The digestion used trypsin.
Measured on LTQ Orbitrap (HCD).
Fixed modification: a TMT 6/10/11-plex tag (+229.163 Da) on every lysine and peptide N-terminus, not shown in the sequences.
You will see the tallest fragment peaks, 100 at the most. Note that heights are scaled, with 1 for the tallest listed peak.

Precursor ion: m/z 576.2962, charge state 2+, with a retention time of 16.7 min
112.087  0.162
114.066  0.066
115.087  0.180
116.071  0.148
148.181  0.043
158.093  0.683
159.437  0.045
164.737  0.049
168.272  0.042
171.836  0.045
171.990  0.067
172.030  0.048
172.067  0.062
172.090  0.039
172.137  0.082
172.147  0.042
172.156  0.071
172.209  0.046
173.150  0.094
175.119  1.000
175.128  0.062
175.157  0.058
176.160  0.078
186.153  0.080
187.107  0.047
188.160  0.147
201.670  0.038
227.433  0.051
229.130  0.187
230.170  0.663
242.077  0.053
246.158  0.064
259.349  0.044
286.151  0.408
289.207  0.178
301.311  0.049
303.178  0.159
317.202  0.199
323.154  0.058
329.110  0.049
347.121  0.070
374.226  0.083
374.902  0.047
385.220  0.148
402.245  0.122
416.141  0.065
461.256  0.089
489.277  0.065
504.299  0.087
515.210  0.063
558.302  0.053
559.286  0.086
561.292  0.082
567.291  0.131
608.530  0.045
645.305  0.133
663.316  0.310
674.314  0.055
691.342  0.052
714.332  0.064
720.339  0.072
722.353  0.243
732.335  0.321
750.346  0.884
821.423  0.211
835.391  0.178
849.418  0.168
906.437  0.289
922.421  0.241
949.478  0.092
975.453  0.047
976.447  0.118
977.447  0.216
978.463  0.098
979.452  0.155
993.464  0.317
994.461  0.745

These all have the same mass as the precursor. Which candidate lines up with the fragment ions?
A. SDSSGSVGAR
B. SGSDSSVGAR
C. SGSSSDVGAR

B fits best.

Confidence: confident
Fragment matches:
112.087	imm R-NH3
158.093	y1-NH3
175.119	y1
187.107	SV internal
229.130	y2-NH3
230.170	whole tag
246.158	y2
286.151	y3-NH3
289.207	a1
303.178	y3
317.202	b1
347.121	GSDS internal
374.226	b2
385.220	y4-NH3
402.245	y4
461.256	b3
489.277	y5
558.302	y6-H2O
559.286	y6-NH3
567.291	parent-H2O 2+
645.305	b5-H2O
663.316	b5
674.314	y7-NH3
691.342	y7
722.353	a6
732.335	b6-H2O
750.346	b6
821.423	a7
835.391	y9
849.418	b7
906.437	b8